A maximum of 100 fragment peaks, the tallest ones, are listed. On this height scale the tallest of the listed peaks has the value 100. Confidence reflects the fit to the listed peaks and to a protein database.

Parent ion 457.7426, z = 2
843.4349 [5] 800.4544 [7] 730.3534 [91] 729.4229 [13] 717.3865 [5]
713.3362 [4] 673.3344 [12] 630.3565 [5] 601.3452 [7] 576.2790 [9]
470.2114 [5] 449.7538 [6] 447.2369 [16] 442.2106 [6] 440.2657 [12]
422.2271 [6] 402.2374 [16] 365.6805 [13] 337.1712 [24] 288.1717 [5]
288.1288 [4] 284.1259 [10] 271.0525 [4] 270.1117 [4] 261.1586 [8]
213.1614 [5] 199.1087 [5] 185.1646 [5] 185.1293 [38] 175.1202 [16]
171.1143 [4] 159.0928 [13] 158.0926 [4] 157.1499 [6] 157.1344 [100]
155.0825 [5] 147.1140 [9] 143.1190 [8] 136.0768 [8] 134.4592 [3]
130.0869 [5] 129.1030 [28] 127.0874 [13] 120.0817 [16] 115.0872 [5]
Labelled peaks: 147.11 y1 +K, 261.16 y2 +N, 447.24 y3 +W, 576.28 y4 +E, 673.33 y5 +P, 337.17 y5++, 730.35 y6 +G, 365.68 y6++, 843.43 y7 +L, 422.23 y7++, 185.13 b2 +AL, 129.10 y1-H2O, 130.09 y1-NH3, 713.34 y6-NH3, 157.13 a2, 127.09 internal GP-CO, 143.12 internal LG-CO, 155.08 internal GP, 171.11 internal LG, 284.13 internal GPE, 159.09 immonium W
Best candidate: ALGPEWNK
How sure: 99%
Modified residues: none
Mass error: +5.3 ppm
Matched intensity: 71%
Cleavages seen: 7 of 7
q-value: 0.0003
Protein: Toluene tolerance protein (C3Y92_11065, A0A4P6HKH8)
Position in protein: 77-84
Neutral mass: 913.471 Da
Stretches of unproven order: none

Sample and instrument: Sample details: material: cells; genotype: wild type; treatment: electron donor: methanol; dose: 20 mM; medium: sulfate basal medium with cobalt and vitamin B12; time: mid-exponential phase. Proteolysis was carried out with trypsin. MS instrument: Orbitrap Exploris 480 | fragmentation: HCD.